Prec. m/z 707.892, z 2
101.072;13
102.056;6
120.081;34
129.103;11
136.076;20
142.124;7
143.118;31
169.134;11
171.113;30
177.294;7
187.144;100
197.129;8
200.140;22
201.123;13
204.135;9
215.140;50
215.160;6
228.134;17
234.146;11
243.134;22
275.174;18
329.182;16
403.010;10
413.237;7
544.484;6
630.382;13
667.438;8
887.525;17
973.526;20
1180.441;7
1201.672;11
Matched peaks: y2 (204.135), y3 (275.174), y6 (630.382), y9 (973.526), b2 (215.140), b3 (329.182), y1-H2O (129.103), b2-H2O (197.129), a2 (187.144), LN-CO internal (200.140), LN internal (228.134), LE internal (243.134), immonium E (102.056)
First choice: TLNLEDVIELAGK
Probability: 99%
Modifications: none; Formula: C62H107N15O22; Theoretical neutral mass: 1413.7715 Da; Protein: Tyrosine--tRNA ligase 2 (tyrS2, P25151); Position in protein: 144-156; Protein's organism: Bacillus subtilis

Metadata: The sample comes from Bacillus subtilis subsp. subtilis str. 168. The sample: strain: 168. Proteolysis: trypsin. MS used: Q Exactive.